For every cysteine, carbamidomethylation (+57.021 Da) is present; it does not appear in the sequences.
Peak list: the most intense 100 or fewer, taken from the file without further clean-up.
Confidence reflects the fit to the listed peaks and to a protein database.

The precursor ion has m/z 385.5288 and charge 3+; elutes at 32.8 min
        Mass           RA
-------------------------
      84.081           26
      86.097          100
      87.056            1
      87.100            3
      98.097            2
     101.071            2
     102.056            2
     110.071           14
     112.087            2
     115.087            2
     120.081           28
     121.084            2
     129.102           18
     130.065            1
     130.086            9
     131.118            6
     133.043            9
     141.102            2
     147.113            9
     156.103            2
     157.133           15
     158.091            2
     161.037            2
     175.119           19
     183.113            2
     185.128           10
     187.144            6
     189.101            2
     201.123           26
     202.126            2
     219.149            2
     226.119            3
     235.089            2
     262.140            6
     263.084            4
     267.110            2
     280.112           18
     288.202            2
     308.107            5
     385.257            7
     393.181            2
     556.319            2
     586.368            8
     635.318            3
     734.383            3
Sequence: ICFVNKMDK
Confidence in the match: 99%
Modifications: only the fixed ones; Chemical formula: C50H83N13O14S2; Monoisotopic mass: 1153.5624 Da; Precursor mass error: +1.9 ppm; Share of listed intensity explained: 61%; Stretches of unproven order: I1-F3, N5-K6
Peak labels: 147.11 [y1]; 262.14 [y2]; 393.18 [y3]; 635.32 [y5]; 734.38 [y6]; 129.10 [y1-H2O]; 130.09 [y1-NH3]; 280.11 [internal-CF-CO]; 308.11 [internal-CF]; 84.08 [immonium K-NH3]; 86.10 [immonium L/I]; 87.06 [immonium N]; 120.08 [immonium F]; 133.04 [immonium C(cam)]; 87.10 [immonium L/I isotope]; 121.08 [immonium F isotope]

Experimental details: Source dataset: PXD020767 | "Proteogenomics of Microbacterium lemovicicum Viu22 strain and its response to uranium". This one is from Microbacterium sp. LEw-1055. Digestion was done with trypsin. What were the spectra measured on? Q Exactive HF.